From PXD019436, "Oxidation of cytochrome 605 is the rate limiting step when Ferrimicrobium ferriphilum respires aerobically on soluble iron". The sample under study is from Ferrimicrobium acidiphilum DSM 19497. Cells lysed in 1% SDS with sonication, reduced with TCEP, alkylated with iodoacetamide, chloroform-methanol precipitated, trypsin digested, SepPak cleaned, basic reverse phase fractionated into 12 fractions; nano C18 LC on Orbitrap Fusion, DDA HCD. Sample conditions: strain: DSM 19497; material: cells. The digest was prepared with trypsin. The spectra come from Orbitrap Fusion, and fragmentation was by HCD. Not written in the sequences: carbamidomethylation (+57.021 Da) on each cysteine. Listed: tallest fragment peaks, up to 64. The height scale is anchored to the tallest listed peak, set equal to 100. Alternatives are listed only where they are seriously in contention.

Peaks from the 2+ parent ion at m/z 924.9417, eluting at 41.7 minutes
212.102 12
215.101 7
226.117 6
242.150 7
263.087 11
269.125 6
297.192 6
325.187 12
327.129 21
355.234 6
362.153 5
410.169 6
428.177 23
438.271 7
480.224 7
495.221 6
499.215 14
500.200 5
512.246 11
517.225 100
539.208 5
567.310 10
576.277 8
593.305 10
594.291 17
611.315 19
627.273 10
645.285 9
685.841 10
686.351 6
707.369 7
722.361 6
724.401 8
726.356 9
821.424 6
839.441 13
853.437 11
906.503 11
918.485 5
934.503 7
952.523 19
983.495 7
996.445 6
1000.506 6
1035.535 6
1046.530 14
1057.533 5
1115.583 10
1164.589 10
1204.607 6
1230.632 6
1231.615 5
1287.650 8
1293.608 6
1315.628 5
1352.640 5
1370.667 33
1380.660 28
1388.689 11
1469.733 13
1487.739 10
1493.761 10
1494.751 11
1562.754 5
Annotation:
226.12  int(PGA)
269.13  b3-H2O
325.19  int(PGAV)
327.13  int(PND)
428.18  int(PNDT)
438.27  int(PGAVL)
480.22  int(FGFQ)
495.22  b6-NH3
499.22  y5-H2O
500.20  y5-NH3
512.25  b6
517.23  y5
593.31  b7-H2O
594.29  b7-NH3
611.32  b7
627.27  y6-H2O
645.29  y6
707.37  b8-NH3
724.40  b8
853.44  b9
983.50  b10-NH3
996.45  y9
1000.51  b10
1057.53  b11
1204.61  b12
1315.63  b13-NH3
1562.75  y15
Suggested sequence: ATNPGAVLEFGFQPNDTA
How sure: very strong
Not ruled out: nothing close
PTMs: none
Calculated monoisotopic mass: 1847.8690 Da
Error: -0.1 ppm
Explained intensity: 49%
Bonds covered: 9 of 17
Protein: Leucine-specific-binding protein (livK, A0A0D8FQH3)
Cleavage: one end was not made by the enzyme
Order taken from the database: A1-N3, P4-A6, P14-A18